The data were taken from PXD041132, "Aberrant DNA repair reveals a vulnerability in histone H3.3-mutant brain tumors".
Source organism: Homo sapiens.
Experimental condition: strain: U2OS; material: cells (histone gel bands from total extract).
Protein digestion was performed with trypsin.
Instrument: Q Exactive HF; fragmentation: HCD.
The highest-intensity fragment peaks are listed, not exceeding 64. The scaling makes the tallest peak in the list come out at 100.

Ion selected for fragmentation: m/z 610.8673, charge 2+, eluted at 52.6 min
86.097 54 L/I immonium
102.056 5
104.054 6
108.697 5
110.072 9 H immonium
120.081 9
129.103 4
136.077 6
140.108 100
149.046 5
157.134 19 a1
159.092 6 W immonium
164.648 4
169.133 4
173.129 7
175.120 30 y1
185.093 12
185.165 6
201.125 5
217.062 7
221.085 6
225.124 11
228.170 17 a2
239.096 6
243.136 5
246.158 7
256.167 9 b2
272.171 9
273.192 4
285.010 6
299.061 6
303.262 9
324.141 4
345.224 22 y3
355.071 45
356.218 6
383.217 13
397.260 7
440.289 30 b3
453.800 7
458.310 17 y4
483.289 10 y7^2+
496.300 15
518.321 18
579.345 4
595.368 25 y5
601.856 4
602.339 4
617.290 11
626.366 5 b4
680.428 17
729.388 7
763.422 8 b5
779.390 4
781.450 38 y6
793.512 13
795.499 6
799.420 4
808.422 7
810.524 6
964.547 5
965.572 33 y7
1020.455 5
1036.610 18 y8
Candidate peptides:
1. K[Propionyl]AK[Propionyl]WHLGIR (85%)
Modifications: propionylation on K1 and propionylation on K3 | Formula: C58H93N17O12 | Error: +0.9 ppm | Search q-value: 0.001 | Order not fixed by the main ion series: G7-I8